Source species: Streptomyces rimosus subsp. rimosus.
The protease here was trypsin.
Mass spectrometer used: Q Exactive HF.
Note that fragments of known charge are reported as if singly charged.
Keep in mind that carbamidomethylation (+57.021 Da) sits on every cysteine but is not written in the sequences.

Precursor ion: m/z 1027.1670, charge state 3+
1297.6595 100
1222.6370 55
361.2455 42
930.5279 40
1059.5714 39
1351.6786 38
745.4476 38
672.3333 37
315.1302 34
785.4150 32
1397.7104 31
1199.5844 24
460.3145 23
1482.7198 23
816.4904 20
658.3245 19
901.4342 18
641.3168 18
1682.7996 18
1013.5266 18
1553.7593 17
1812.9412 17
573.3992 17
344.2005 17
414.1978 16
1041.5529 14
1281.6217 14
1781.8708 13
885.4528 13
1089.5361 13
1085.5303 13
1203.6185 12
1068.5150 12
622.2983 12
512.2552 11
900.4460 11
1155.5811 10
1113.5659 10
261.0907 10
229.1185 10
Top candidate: GQEVMLNEALNVVEAMEYENAGDIVTLK
Assignment confidence: 99%
Other candidates: -
Modifications: none | Precursor mass error: -3.2 ppm | Share of listed intensity explained: 64% | Bonds covered: 18 of 27 | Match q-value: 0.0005 | Species: Streptomyces rimosus | Neutral mass: 3078.479 Da
Fragment assignments: 229.1185 internal-EV | 261.0907 internal-ME | 315.1302 b3 | 344.2005 internal-VML | 361.2455 y3 | 414.1978 b4 | 460.3145 y4 | 573.3992 y5 | 658.3245 b6 | 745.4476 y7 | 816.4904 y8 | 930.5279 y9 | 1041.5529 y10-H2O | 1059.5714 y10 | 1068.5150 b10-NH3 | 1085.5303 b10 | 1199.5844 b11 | 1222.6370 y11 | 1281.6217 b12-NH3 | 1351.6786 y12 | 1397.7104 b13 | 1482.7198 y13 | 1553.7593 y14 | 1682.7996 y15 | 1781.8708 y16